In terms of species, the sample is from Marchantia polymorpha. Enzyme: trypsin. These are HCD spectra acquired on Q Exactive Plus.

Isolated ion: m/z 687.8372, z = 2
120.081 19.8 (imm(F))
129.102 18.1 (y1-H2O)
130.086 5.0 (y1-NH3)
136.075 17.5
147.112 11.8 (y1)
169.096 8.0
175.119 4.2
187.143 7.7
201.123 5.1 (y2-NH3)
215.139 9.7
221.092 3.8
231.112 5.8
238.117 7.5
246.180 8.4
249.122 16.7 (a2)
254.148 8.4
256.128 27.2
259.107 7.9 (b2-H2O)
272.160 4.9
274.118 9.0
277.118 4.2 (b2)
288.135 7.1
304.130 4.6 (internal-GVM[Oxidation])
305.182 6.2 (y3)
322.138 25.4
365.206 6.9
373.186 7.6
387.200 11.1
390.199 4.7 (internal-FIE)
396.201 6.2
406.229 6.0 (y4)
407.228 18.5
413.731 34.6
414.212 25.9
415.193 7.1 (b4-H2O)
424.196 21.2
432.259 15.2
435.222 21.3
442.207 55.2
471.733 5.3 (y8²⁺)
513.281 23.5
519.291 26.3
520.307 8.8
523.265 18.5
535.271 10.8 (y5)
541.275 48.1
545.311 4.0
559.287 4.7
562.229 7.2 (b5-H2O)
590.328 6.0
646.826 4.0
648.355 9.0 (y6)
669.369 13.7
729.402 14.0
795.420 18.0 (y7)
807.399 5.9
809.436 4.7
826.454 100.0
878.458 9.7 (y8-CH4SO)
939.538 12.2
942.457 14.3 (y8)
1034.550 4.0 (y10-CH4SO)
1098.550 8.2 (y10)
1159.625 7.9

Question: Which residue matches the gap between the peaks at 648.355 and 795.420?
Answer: Spacing 147.065 -> phenylalanine (F), residue mass 147.068.

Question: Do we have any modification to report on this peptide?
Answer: Affirmative: oxidation on M5.

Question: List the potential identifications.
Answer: EFGVM[Oxidation]FIETSAK (almost certain, 99%)